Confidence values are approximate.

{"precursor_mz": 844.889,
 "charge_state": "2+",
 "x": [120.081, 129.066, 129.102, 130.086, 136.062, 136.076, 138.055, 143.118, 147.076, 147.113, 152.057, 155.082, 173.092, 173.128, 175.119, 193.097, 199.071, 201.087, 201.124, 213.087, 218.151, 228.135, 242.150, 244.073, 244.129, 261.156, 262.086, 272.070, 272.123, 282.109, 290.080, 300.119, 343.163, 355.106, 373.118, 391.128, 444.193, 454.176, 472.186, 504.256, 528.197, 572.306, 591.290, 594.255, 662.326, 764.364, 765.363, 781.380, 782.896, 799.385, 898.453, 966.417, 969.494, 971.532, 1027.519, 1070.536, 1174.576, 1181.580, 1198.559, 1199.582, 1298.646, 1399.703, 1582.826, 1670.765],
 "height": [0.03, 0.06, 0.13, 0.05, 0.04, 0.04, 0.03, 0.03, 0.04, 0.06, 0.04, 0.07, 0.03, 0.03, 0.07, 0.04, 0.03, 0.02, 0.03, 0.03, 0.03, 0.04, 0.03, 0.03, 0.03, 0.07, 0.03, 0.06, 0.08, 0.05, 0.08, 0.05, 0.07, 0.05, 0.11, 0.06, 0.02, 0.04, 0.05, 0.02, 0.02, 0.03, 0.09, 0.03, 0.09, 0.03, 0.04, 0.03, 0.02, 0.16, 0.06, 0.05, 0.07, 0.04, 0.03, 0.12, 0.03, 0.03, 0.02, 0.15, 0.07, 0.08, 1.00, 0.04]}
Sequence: EC(cam)TVETAVHASGWNK
How sure: very strong, 99%
Calculated monoisotopic mass: 1687.7624 Da | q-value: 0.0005 | From protein: Bcl-2-like protein 13 (Bcl2l13, P59017) | Taxon: Mus musculus | Order not fixed by the main ion series: E1-C2, G12-W13
Peaks accounted for:
129.102  y1-18
130.086  y1-17
147.113  y1
244.129  y2-17
261.156  y2
262.086  a2
272.070  b2-18
290.080  b2
373.118  b3-18
391.128  b3
472.186  b4-18
504.256  y4
591.290  y5
662.326  y6
781.380  y7-18
799.385  y7
898.453  y8
969.494  y9
1070.536  y10
1181.580  y11-18
1199.582  y11
1298.646  y12
1399.703  y13

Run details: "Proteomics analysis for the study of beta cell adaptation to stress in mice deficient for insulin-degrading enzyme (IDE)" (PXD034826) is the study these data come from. The specimen is from Mus musculus. Experimental condition: strain: NOD; material: pancreatic islets. Enzyme: trypsin. Acquisition instrument: timsTOF. Note that fragments of known charge are reported as if singly charged.